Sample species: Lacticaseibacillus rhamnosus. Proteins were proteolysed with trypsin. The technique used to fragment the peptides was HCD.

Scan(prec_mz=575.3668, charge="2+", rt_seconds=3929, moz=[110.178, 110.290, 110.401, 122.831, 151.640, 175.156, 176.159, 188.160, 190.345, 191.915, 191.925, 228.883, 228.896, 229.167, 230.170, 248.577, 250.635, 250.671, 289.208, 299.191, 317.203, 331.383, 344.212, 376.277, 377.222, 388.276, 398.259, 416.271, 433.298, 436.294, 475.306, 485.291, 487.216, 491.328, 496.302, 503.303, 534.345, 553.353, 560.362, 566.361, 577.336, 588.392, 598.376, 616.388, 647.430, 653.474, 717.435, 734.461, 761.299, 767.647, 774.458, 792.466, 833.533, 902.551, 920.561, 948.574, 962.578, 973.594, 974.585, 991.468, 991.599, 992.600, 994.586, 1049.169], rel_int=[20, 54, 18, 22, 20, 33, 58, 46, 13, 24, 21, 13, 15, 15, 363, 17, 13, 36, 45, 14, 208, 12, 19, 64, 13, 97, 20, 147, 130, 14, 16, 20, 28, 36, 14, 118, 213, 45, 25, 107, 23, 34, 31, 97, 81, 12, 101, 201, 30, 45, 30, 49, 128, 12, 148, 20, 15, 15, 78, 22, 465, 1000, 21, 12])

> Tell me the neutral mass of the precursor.
Using (m/z − 1.00728) × 2, the mass is 1148.719 Da.

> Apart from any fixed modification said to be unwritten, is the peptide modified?
Yes, report a TMT 6/10/11-plex tag on the N-terminus and a TMT 6/10/11-plex tag on K7.

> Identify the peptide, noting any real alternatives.
[TMT6plex]-SVSLTGK[TMT6plex]
Posterior probability: 99%

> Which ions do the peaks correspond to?
| m/z | ion |
|---|---|
| 230.17 | whole tag |
| 534.35 | y3 |
| 317.20 | b1 |
| 734.46 | y5 |
| 416.27 | b2 |
| 433.30 | y2 |
| 833.53 | y6 |
| 503.30 | b3 |
| 566.36 | prec-H2O²⁺ |
| 717.44 | b5 |
| 388.28 | a2 |
| 616.39 | b4 |
| 647.43 | y4 |
| 376.28 | y1 |
| 289.21 | a1 |
| 588.39 | a4 |
| 598.38 | b4-H2O |
| 774.46 | b6 |
| 398.26 | b2-H2O |
| 485.29 | b3-H2O |
| 475.31 | a3 |

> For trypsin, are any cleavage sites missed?
Missed sites: 0.

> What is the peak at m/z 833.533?
That's y6 at m/z 833.533, in other words the last 6 residues (VSLTGK), charge 1+.

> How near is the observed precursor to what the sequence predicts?
The error is +1.7 ppm relative to the theoretical m/z of 575.3658.

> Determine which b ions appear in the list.
b1, b2, b3, b4, b5 and b6.